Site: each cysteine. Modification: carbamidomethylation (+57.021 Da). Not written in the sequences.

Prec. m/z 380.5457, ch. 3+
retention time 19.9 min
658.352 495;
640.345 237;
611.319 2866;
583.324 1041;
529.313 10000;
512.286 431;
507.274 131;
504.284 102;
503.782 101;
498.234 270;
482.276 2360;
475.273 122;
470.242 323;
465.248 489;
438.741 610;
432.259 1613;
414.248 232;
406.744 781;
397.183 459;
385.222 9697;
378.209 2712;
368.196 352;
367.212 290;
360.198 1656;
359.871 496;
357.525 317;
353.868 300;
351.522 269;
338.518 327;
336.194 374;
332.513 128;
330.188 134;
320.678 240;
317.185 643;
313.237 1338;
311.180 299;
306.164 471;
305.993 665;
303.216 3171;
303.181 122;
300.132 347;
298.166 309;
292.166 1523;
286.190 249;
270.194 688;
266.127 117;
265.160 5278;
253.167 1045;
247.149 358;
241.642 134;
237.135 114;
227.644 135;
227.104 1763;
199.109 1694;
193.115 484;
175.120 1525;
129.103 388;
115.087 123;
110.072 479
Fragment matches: 175.12: y1 | 303.22: y2 | 432.26: y3 | 529.31: y4 | 265.16: y4++ | 658.35: y5 | 378.21: y6++ | 270.19: b2 | 385.22: b3 | 193.12: b3++ | 482.28: b4 | 241.64: b4++ | 611.32: b5 | 306.16: b5++ | 286.19: y2-NH3 | 414.25: y3-H2O | 512.29: y4-NH3 | 640.35: y5-H2O | 320.68: y5-H2O++ | 253.17: b2-NH3 | 367.21: b3-H2O | 368.20: b3-NH3 | 465.25: b4-NH3 | 583.32: a5 | 199.11: int(PE-CO) | 227.10: int(PE) | 498.23: int(RDPE)
Leading candidate: LRDPEPEKR
Match confidence: high, 99%
Chemical formula: C48H82N16O16 | Mass error: +5.1 ppm | Share of listed intensity explained: 79% | Taxon: Homo sapiens | Neutral mass: 1138.615 Da | Order not shown by the fragments: L1-R2

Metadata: Sample species: Homo sapiens. The protein sample was treated with trypsin for digestion. Ion dissociation was performed by HCD.